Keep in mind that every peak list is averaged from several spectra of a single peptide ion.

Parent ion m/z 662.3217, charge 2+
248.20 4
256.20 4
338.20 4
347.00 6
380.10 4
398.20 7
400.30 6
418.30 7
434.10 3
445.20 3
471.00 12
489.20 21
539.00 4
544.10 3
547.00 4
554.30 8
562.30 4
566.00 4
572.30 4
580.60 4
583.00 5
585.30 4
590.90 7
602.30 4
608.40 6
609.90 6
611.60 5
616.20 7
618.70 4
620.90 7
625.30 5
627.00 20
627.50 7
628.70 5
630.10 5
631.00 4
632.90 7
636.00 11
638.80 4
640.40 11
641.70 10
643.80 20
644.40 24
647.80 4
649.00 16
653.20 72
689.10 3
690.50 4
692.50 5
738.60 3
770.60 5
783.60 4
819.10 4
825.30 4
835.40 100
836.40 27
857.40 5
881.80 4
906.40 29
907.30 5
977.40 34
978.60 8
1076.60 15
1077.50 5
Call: SC(cam)VAAPLASEYR (0.99)
PTMs: carbamidomethylation on C2; Formula: C56H90N16O19S; Explained intensity: 54%; Taxon: Schizosaccharomyces pombe; Order not shown by the fragments: S1-C2, P6-L7, Y11-R12
Explained peaks: 248.20 [b_2]; 338.20 [y_2]; 347.00 [b_3]; 471.00 [b_5-H2O]; 489.20 [b_5]; 554.30 [y_4]; 625.30 [y_5]; 653.20 [p-H2O++]; 835.40 [y_7]; 836.40 [y_7 isotope]; 857.40 [b_9]; 906.40 [y_8]; 907.30 [y_8 isotope]; 977.40 [y_9]; 978.60 [y_9 isotope]; 1076.60 [y_10]; 1077.50 [y_10 isotope]

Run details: Origin (species): Schizosaccharomyces pombe. Frag. method: CID. Fragment tolerance: 0.5 m/z.